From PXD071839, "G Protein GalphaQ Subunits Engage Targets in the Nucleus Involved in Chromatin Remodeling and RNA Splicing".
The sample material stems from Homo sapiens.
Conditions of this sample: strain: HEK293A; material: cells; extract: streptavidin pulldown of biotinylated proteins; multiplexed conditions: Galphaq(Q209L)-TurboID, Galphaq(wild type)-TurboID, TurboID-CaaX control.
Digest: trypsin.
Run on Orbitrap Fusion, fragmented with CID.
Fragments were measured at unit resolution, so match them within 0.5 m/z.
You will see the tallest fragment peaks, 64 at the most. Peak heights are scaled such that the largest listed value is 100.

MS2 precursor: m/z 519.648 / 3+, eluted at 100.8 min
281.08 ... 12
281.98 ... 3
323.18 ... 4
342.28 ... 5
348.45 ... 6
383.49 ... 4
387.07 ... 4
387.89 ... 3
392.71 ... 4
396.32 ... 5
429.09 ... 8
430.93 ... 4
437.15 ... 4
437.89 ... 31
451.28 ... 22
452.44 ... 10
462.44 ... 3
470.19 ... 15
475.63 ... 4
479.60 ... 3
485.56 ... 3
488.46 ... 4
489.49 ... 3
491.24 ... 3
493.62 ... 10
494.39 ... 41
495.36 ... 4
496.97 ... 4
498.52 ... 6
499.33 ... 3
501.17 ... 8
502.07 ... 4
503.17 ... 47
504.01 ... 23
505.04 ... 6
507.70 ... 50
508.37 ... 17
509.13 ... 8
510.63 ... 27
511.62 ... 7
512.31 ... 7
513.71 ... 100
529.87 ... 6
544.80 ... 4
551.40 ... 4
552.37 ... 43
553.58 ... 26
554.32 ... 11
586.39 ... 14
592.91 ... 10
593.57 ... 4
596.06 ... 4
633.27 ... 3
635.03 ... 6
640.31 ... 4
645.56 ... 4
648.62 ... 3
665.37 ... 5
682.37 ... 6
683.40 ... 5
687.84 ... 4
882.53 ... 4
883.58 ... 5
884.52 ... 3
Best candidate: (+304.21)-VLQQTMTK(+304.21)
Match probability: 95%
Elemental formula: C56[13C]14H123N13[15N]4O19S; Calculated monoisotopic mass: 1555.9253 Da; Explained intensity: 40%; Backbone bonds with an ion: 4 of 7; Organism: Homo sapiens; Measured neutral mass: 1555.922 Da
Fragment annotation:
281.08 ... 12 unassigned
281.98 ... 3 unassigned
323.18 ... 4 unassigned
342.28 ... 5 unassigned
348.45 ... 6 unassigned
383.49 ... 4 unassigned
387.07 ... 4 unassigned
387.89 ... 3 unassigned
392.71 ... 4 unassigned
396.32 ... 5 unassigned
429.09 ... 8 unassigned
430.93 ... 4 unassigned
437.15 ... 4 unassigned
437.89 ... 31 b5++
451.28 ... 22 y1
452.44 ... 10 unassigned
462.44 ... 3 unassigned
470.19 ... 15 unassigned
475.63 ... 4 unassigned
479.60 ... 3 unassigned
485.56 ... 3 unassigned
488.46 ... 4 unassigned
489.49 ... 3 unassigned
491.24 ... 3 unassigned
493.62 ... 10 unassigned
494.39 ... 41 b6-H2O++
495.36 ... 4 unassigned
496.97 ... 4 unassigned
498.52 ... 6 unassigned
499.33 ... 3 unassigned
501.17 ... 8 unassigned
502.07 ... 4 unassigned
503.17 ... 47 b6++
504.01 ... 23 unassigned
505.04 ... 6 unassigned
507.70 ... 50 unassigned
508.37 ... 17 unassigned
509.13 ... 8 unassigned
510.63 ... 27 unassigned
511.62 ... 7 unassigned
512.31 ... 7 unassigned
513.71 ... 100 prec-H2O+++
529.87 ... 6 unassigned
544.80 ... 4 unassigned
551.40 ... 4 unassigned
552.37 ... 43 y2
553.58 ... 26 unassigned
554.32 ... 11 unassigned
586.39 ... 14 unassigned
592.91 ... 10 unassigned
593.57 ... 4 unassigned
596.06 ... 4 unassigned
633.27 ... 3 unassigned
635.03 ... 6 unassigned
640.31 ... 4 unassigned
645.56 ... 4 b3
648.62 ... 3 unassigned
665.37 ... 5 unassigned
682.37 ... 6 unassigned
683.40 ... 5 unassigned
687.84 ... 4 unassigned
882.53 ... 4 unassigned
883.58 ... 5 unassigned
884.52 ... 3 unassigned